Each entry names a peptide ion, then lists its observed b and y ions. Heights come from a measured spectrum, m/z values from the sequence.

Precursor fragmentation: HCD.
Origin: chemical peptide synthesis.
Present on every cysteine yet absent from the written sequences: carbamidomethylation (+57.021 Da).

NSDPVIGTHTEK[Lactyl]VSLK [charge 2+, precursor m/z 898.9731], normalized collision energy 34
147.11 31 y1
202.08 60 b2
260.20 18 y2
317.11 37 b3
347.23 43 y3
414.16 43 b4
446.30 14 y4
507.28 8 y8++
513.23 31 b5
557.81 4 y9++
586.32 11 y10++
626.31 16 b6
642.86 25 y11++
646.41 18 y5
692.40 5 y12++
740.92 75 y13++
775.46 13 y6
784.38 4 b8
798.44 8 y14++
841.95 3 y15++
876.50 23 y7
1013.56 37 y8
1114.61 21 y9
1171.63 100 y10
1284.72 51 y11
1351.65 9 b12
1383.78 8 y12
1450.72 7 b13
1480.84 26 y13

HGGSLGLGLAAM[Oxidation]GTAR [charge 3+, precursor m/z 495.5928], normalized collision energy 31
175.12 28 y1
226.62 2 b5++
246.16 5 y2
252.11 2 b3
276.13 18 y5++
311.65 23 y6++
339.14 7 b4
340.18 22 b8++
347.17 11 y7++
347.20 5 y3
396.72 14 b9++
403.71 1 y8++
404.23 59 y4
432.24 8 b10++
452.23 7 b5
467.76 2 b11++
509.25 47 b6
541.28 5 b12++
551.26 35 y5
569.79 1 b13++
617.33 1 y13++
620.31 1 b14++
622.30 66 y6
674.36 1 y15++
679.35 100 b8
693.33 50 y7
792.44 25 b9
806.42 5 y8
863.44 17 y9
934.51 2 b11
976.52 1 y10

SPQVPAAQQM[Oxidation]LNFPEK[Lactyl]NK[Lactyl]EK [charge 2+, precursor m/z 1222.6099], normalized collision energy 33
185.09 12 b2
313.15 62 b3
412.22 64 b4
590.31 23 y4
790.43 14 y5
1016.53 100 y7
1163.59 43 y8
1277.64 22 y9
1390.72 20 y10

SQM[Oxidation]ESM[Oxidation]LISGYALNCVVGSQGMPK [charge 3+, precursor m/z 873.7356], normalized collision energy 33
147.11 40 y1
216.10 19 b2
244.17 100 y2
363.13 7 b3
432.23 17 y4
492.18 11 b4
560.29 9 y5
579.21 9 b5
647.32 20 y6
704.34 79 y7
726.24 19 b6
803.41 87 y8
839.33 33 b7
902.48 39 y9
952.41 21 b8
1096.46 19 b10
1259.53 8 b11

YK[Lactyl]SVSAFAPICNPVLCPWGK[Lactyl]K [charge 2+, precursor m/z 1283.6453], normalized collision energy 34
147.11 21 y1
347.23 12 y2
364.19 48 b2
404.25 33 y3
451.22 30 b3
590.33 7 y4
687.38 100 y5

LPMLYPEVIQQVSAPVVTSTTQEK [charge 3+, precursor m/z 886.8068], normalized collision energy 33
147.11 8 y1
211.14 6 b2
276.16 3 y2
342.18 14 b3
404.21 3 y3
455.27 11 b4
505.26 17 y4
545.29 16 y10++
606.31 8 y5
618.33 25 b5
693.34 15 y6
794.39 32 y7
844.43 16 b7
893.46 34 y8
943.50 65 b8
992.53 10 y9
1056.58 32 b9
1089.58 100 y10
1160.62 13 y11
1184.64 20 b10
1247.65 52 y12
1312.70 8 b11
1346.72 9 y13

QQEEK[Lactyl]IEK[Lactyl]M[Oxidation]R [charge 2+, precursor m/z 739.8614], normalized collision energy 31
175.12 89 y1
257.12 35 b2
322.15 22 y2
358.17 19 b5++
382.70 2 y5++
386.17 28 b3
482.76 7 y6++
515.21 12 b4
522.27 42 y3
579.29 4 b8++
611.80 1 y8++
651.31 100 y4
675.83 3 y9++
715.33 1 b5
764.40 62 y5
957.45 2 b7
964.51 34 y6
1093.56 32 y7
1157.57 2 b8
1222.60 34 y8

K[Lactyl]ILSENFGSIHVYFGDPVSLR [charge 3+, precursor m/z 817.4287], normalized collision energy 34
175.12 80 y1
314.21 59 b2
571.36 100 y5
847.44 15 y15++
890.47 27 y8
1012.50 17 y18++
1053.54 47 y9
1069.04 21 y19++
1152.60 26 y10
1289.66 31 y11

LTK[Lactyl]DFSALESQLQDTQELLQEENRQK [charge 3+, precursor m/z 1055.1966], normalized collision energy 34
147.11 38 y1
215.14 30 b2
530.28 34 b4
539.28 28 b9++
545.32 55 y4
674.36 21 y5
803.40 72 y6
815.91 20 y13++
931.46 60 y7
1000.51 42 y16++
1044.02 65 y17++
1044.54 100 y8
1108.54 27 y18++
1157.63 63 y9
1165.09 19 y19++
1200.60 31 y20++
1286.67 49 y10
1317.65 33 y22++
1414.73 34 y11
1515.78 65 y12
1630.80 28 y13

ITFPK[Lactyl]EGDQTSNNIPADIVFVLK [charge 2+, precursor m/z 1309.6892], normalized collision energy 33
147.11 18 y1
215.14 14 b2
260.20 29 y2
359.27 9 y3
506.33 36 y4
605.40 15 y5
718.49 16 y6
788.42 10 b6
1001.60 100 y9

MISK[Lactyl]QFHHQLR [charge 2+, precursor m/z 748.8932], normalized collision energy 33
175.12 77 y1
245.13 35 b2
288.20 28 y2
332.16 11 b3
416.26 52 y3
532.28 8 b4
553.32 100 y4
583.31 26 y8++
626.83 62 y9++
660.34 7 b5
683.37 19 y10++
690.38 83 y5
837.45 81 y6
944.47 14 b7
965.51 76 y7
1165.62 17 y8
1209.58 8 b9
1252.65 95 y9
1322.67 7 b10

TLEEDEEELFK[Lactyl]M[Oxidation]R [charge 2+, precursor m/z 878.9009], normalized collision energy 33
175.12 36 y1
215.14 100 b2
322.15 27 y2
344.18 29 b3
473.22 7 b4
522.27 47 y3
588.25 10 b5
669.34 63 y4
717.29 4 b6
782.42 43 y5
846.34 6 b7
911.47 39 y6
975.38 4 b8
1040.51 34 y7
1169.55 26 y8
1284.58 36 y9
1413.62 30 y10
1542.66 23 y11

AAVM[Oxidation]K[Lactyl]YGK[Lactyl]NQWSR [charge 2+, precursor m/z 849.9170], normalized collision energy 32
143.08 12 b2
175.12 83 y1
242.15 31 b3
262.15 51 y2
389.19 17 b4
448.23 42 y3
576.29 2 y4
589.30 29 b5
690.33 12 y5
729.35 9 y10++
752.36 4 b6
890.45 15 y6
947.47 100 y7
1110.53 90 y8
1310.65 39 y9
1524.72 1 b12